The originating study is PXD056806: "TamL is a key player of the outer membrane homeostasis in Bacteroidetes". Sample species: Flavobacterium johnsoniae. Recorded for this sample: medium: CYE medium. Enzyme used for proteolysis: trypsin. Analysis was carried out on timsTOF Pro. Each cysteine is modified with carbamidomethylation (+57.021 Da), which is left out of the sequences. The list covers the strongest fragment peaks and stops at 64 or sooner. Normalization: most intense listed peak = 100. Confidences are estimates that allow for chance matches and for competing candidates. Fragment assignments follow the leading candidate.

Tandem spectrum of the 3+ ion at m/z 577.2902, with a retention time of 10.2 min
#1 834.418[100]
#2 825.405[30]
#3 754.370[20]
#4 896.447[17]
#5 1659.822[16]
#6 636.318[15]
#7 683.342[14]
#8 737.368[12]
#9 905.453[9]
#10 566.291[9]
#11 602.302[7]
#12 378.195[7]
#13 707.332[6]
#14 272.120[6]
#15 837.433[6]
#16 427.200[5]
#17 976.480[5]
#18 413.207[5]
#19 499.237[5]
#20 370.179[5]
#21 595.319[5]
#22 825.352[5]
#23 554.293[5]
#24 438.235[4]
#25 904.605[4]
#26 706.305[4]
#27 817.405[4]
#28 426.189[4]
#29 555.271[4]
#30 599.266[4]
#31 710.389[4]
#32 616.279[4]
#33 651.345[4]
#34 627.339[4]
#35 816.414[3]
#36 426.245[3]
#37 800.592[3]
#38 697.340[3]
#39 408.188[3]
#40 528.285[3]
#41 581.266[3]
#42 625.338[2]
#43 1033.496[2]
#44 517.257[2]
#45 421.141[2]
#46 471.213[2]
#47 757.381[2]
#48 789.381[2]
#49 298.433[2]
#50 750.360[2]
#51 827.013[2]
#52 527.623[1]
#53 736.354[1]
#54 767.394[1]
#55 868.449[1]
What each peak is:
m/z 272.120: b3
m/z 413.207: b9++
m/z 517.257: y11++
m/z 636.318: y6
m/z 697.340: b7
m/z 736.354: b8-H2O
m/z 737.368: y7
m/z 754.370: b8
m/z 816.414: y8-H2O
m/z 817.405: y8-NH3
m/z 825.405: b9
m/z 834.418: y8
m/z 868.449: a10
m/z 896.447: b10
m/z 905.453: y9
m/z 976.480: y10
m/z 1033.496: y11
Top hit: AAEKPAEGAAPTTDTTAK (90%)
PTMs: none
Theoretical neutral mass: 1728.8530 Da
Precursor error: -2.4 ppm
Bond coverage: 7 of 17
Species: Flavobacterium johnsoniae
Order taken from the database: A1-E3, K4-E7, T13-K18